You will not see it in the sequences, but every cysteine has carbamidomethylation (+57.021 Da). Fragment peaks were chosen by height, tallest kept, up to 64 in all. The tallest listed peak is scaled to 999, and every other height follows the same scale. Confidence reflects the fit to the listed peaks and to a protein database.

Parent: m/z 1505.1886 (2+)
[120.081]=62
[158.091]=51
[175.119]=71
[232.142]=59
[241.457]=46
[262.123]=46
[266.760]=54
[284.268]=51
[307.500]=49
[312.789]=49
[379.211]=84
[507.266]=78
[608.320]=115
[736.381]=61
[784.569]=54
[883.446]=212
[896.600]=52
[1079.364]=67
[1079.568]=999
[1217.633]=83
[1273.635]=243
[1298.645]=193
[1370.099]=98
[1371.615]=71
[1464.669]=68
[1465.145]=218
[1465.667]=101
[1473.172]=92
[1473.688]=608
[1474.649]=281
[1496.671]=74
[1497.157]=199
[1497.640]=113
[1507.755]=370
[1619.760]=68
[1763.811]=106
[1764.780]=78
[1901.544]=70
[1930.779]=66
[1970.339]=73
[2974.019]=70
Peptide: VGDFNESTYYM[Oxidation]EGNLGHPVFQTQFGR
Certainty: 90%
Mods: oxidation on M11
Calculated monoisotopic mass: 3008.3399 Da
Precursor error: +7.5 ppm
Explained intensity: 39%
Cleavages seen: 9 of 25
Observed mass: 3008.363 Da
Residues the ladder does not order: V1-L15, G16-H17, P18-V19
Peaks accounted for: 120.081: immonium F, 158.091: y1-NH3, 175.119: y1, 232.142: y2, 379.211: y3, 507.266: y4, 608.320: y5, 736.381: y6, 883.446: y7, 1079.568: y9, 1273.635: y11, 1496.671: precursor-NH3^2, 1930.779: b17

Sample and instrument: Source species: Homo sapiens. The sample: method: Q Exactive, LC-MS/MS. Enzyme used for proteolysis: trypsin. The data were collected using HCD fragmentation.